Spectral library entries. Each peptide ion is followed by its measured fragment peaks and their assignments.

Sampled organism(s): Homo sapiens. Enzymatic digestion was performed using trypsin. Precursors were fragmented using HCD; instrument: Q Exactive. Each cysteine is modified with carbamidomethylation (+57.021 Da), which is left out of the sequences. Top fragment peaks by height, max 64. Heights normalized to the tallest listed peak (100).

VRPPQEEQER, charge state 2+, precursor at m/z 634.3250
    129.103 = 25
    158.093 = 9 y1-NH3
    158.642 = 27
    159.077 = 7
    175.120 = 50 y1
    184.072 = 18
    185.056 = 13
    185.104 = 8
    187.072 = 7
    202.083 = 22
    213.051 = 9
    230.078 = 47
    231.125 = 29
    235.119 = 10
    239.151 = 100 b2-NH3
    240.135 = 7
    256.178 = 63 b2
    284.088 = 8
    301.115 = 14
    346.152 = 6
    364.162 = 6
    432.222 = 10 y3
    434.227 = 46
    458.214 = 6 y7++
    490.582 = 6
    492.223 = 14
    506.740 = 49 y8++
    530.306 = 17
    547.275 = 58 b9++
    558.606 = 18
    558.941 = 15
    561.264 = 10 y4
    563.259 = 19
    596.949 = 19
    597.284 = 12
    600.609 = 8
    606.799 = 20
    615.805 = 39
    623.615 = 7
    625.819 = 8
    629.288 = 19
    629.624 = 15
    659.349 = 27
    678.285 = 11
    679.852 = 13
    707.383 = 8 b6
    730.386 = 46
    735.369 = 6
    744.373 = 13
    775.304 = 6
    792.329 = 20
    801.886 = 28
    836.430 = 8 b7
    837.405 = 33
    867.446 = 30
    894.919 = 15
    899.912 = 10
    915.418 = 6 y7
    995.442 = 9 y8-NH3
    996.480 = 8
    1012.472 = 98 y8
    1065.537 = 7 a9
    1093.540 = 83 b9
    1230.604 = 8
Estimated probability: 0.99

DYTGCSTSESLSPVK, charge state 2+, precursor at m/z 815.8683
    120.081 = 6
    126.056 = 5
    129.103 = 10 y1-H2O
    130.087 = 6 y1-NH3
    133.044 = 17 immonium C(cam)
    136.076 = 13 immonium Y
    138.056 = 20
    147.113 = 15 y1
    159.077 = 5 internal TG
    168.066 = 11
    175.120 = 6
    176.104 = 7
    186.077 = 5
    197.129 = 5 internal PV
    204.088 = 20
    218.060 = 5 internal GC
    246.182 = 4 y2
    251.103 = 100 a2
    274.093 = 11
    279.099 = 48 b2
    315.131 = 5
    319.108 = 11 internal TGC
    332.125 = 5
    334.141 = 11
    341.219 = 6
    343.235 = 54 y3
    362.136 = 11 b3-H2O
    366.141 = 5
    380.146 = 23 b3
    419.157 = 16 b4-H2O
    430.268 = 41 y4
    436.184 = 5
    437.170 = 4 b4
    441.226 = 9
    454.196 = 5
    457.694 = 4
    471.692 = 12
    512.287 = 5
    531.229 = 5
    540.295 = 14
    543.353 = 6 y5
    545.228 = 5
    545.728 = 5
    579.187 = 4 b5-H2O
    597.198 = 5 b5
    597.789 = 6 y11++
    616.307 = 9
    630.384 = 24 y6
    667.819 = 8 y13-H2O++
    669.336 = 6
    676.824 = 6 y13++
    759.428 = 12 y7
    779.371 = 6
    803.917 = 9
    846.459 = 35 y8
    947.507 = 33 y9
    998.518 = 4
    1016.528 = 6 y10-H2O
    1034.540 = 69 y10
    1191.582 = 5
    1194.570 = 25 y11
    1251.593 = 61 y12
    1352.641 = 25 y13
    1606.823 = 6
Estimated probability: 0.99

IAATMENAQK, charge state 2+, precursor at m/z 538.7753
    129.103 = 100 y1-H2O
    130.087 = 13 y1-NH3
    134.690 = 9
    134.816 = 20
    141.103 = 15
    147.113 = 20 y1
    155.082 = 9
    157.134 = 65 a2
    158.093 = 10
    159.113 = 15
    169.098 = 18
    171.113 = 10
    173.093 = 10
    175.120 = 75
    185.129 = 81 b2
    187.108 = 28
    199.108 = 13
    215.103 = 11
    215.139 = 10
    226.120 = 16
    240.135 = 10
    244.167 = 12
    253.167 = 13
    256.166 = 12 b3
    261.157 = 12
    299.062 = 9
    301.060 = 10
    323.208 = 10
    341.219 = 61
    346.210 = 11 y3
    389.252 = 10
    409.222 = 9
    418.262 = 21
    438.272 = 12
    454.752 = 12
    460.252 = 17 y4
    495.294 = 9
    500.582 = 14
    506.256 = 16
    506.590 = 11
    520.255 = 13
    524.234 = 8
    528.279 = 11
    550.265 = 10
    589.297 = 20 y5
    633.320 = 9
    636.292 = 10
    641.365 = 12
    669.369 = 10
    691.343 = 18
    720.336 = 29 y6
    721.434 = 9
    722.281 = 10
    740.409 = 13
    793.314 = 11
    808.351 = 18
    811.443 = 8
    821.384 = 29 y7
    835.518 = 25
    864.352 = 16
    892.422 = 64 y8
    903.424 = 41
    908.497 = 11
    963.458 = 45 y9
Estimated probability: 0.99

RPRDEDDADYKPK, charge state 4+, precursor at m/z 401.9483
    122.598 = 2
    129.067 = 4
    129.103 = 50 y1-H2O
    130.087 = 8 y1-NH3
    136.076 = 21 immonium Y
    136.621 = 2
    147.113 = 13 y1
    159.077 = 3
    173.129 = 8
    175.120 = 9
    201.124 = 4
    218.151 = 6
    225.099 = 4
    226.156 = 11 y2-H2O
    227.114 = 8
    227.140 = 2 y2-NH3
    244.141 = 4
    244.166 = 27 y2
    251.151 = 3
    262.152 = 44
    263.148 = 8 b4++
    268.167 = 18 y4++
    272.173 = 9
    292.166 = 4
    295.104 = 3
    301.163 = 5
    327.671 = 3 b5++
    372.262 = 9 y3
    377.179 = 9
    385.185 = 14 b6++
    388.257 = 2
    398.213 = 2
    406.706 = 4
    415.206 = 9
    424.674 = 6
    442.698 = 49 b7++
    452.263 = 2
    457.254 = 4
    478.216 = 11 b8++
    486.732 = 3
    492.209 = 4
    495.780 = 2
    499.738 = 3
    501.761 = 3
    502.725 = 6
    512.248 = 2
    513.244 = 8
    515.333 = 4
    517.810 = 2
    526.726 = 3 b9-H2O++
    527.220 = 5 b9-NH3++
    535.327 = 4 y4
    535.731 = 45 b9++
    546.241 = 100
    546.308 = 3
    579.240 = 8
    617.262 = 2 b10++
    626.327 = 3
    650.356 = 4 y5
    653.375 = 3
    681.312 = 2 b11++
    715.302 = 5
    830.330 = 23
    848.340 = 8
Estimated probability: 0.99

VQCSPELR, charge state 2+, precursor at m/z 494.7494
    129.067 = 2
    129.103 = 12
    130.087 = 2
    133.044 = 3 immonium C(cam)
    136.076 = 11
    145.495 = 3
    147.113 = 4
    157.134 = 7
    171.077 = 2
    174.059 = 3
    175.120 = 14 y1
    183.113 = 2
    190.463 = 2
    194.082 = 5
    200.140 = 6 a2
    201.070 = 5
    211.108 = 17 b2-NH3
    219.081 = 5
    227.103 = 3 internal PE
    228.135 = 27 b2
    244.076 = 2
    244.093 = 2
    247.076 = 7
    257.654 = 4 y4++
    268.094 = 4
    272.071 = 4
    286.104 = 2
    288.204 = 17 y2
    366.179 = 5
    381.178 = 5
    382.194 = 3
    388.165 = 4 b3
    410.739 = 3
    417.247 = 2 y3
    429.699 = 2
    432.204 = 2
    436.210 = 21 y7-H2O++
    445.215 = 3 y7++
    450.752 = 6
    459.265 = 47
    477.231 = 2
    497.274 = 4 y4-NH3
    514.300 = 24 y4
    519.236 = 3
    523.787 = 4
    573.256 = 3
    574.311 = 5
    590.271 = 2
    599.818 = 2
    601.333 = 26 y5
    608.823 = 3
    617.827 = 24
    661.310 = 2
    666.334 = 4
    675.340 = 21
    691.343 = 2
    721.330 = 4
    732.350 = 2
    743.352 = 2 y6-H2O
    744.338 = 4 y6-NH3
    761.363 = 100 y6
    872.396 = 14 y7-NH3
    889.422 = 5 y7
    900.497 = 2
Estimated probability: 0.99